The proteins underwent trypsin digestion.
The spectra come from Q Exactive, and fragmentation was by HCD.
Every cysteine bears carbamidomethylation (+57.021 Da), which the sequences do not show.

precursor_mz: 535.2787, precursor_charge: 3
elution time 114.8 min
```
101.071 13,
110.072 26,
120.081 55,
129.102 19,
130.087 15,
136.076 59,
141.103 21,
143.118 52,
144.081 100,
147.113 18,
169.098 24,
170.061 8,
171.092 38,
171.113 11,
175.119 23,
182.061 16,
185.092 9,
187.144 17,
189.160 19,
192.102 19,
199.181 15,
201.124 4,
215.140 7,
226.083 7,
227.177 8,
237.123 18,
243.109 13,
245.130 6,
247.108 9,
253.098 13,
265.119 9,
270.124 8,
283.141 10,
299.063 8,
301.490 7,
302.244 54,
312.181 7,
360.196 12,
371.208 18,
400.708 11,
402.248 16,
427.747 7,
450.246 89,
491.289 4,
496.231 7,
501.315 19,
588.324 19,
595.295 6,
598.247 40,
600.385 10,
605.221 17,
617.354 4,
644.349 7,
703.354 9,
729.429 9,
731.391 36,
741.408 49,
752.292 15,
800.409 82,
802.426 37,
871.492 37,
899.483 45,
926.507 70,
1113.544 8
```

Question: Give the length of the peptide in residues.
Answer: Its length is 13 residues.

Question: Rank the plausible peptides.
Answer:
- YTLLNQAPDYLHR, 0.99

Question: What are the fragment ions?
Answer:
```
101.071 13 imm(Q),
110.072 26 imm(H),
120.081 55 unassigned,
129.102 19 unassigned,
130.087 15 unassigned,
136.076 59 imm(Y),
141.103 21 unassigned,
143.118 52 unassigned,
144.081 100 unassigned,
147.113 18 unassigned,
169.098 24 unassigned,
170.061 8 unassigned,
171.092 38 unassigned,
171.113 11 unassigned,
175.119 23 y1,
182.061 16 unassigned,
185.092 9 unassigned,
187.144 17 unassigned,
189.160 19 unassigned,
192.102 19 unassigned,
199.181 15 unassigned,
201.124 4 unassigned,
215.140 7 unassigned,
226.083 7 unassigned,
227.177 8 unassigned,
237.123 18 a2,
243.109 13 unassigned,
245.130 6 unassigned,
247.108 9 b2-H2O,
253.098 13 unassigned,
265.119 9 b2,
270.124 8 unassigned,
283.141 10 unassigned,
299.063 8 unassigned,
301.490 7 unassigned,
302.244 54 unassigned,
312.181 7 y2,
360.196 12 b3-H2O,
371.208 18 unassigned,
400.708 11 y6 2+,
402.248 16 unassigned,
427.747 7 unassigned,
450.246 89 unassigned,
491.289 4 b4,
496.231 7 unassigned,
501.315 19 unassigned,
588.324 19 y4,
595.295 6 unassigned,
598.247 40 unassigned,
600.385 10 unassigned,
605.221 17 unassigned,
617.354 4 unassigned,
644.349 7 unassigned,
703.354 9 y5,
729.429 9 unassigned,
731.391 36 unassigned,
741.408 49 unassigned,
752.292 15 unassigned,
800.409 82 y6,
802.426 37 unassigned,
871.492 37 unassigned,
899.483 45 unassigned,
926.507 70 unassigned,
1113.544 8 y9
```

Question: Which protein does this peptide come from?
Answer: Ras GTPase-activating protein-binding protein 1 isoform X1 (g3bp1, A0A8M2BKD5, Danio rerio), residues 20 to 32; number of other genes with the same peptide: 2.

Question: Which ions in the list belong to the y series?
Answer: y1, y2, y4, y5, y6 and y9.

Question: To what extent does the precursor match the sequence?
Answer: -0.7 ppm, based on a calculated m/z of 535.2791.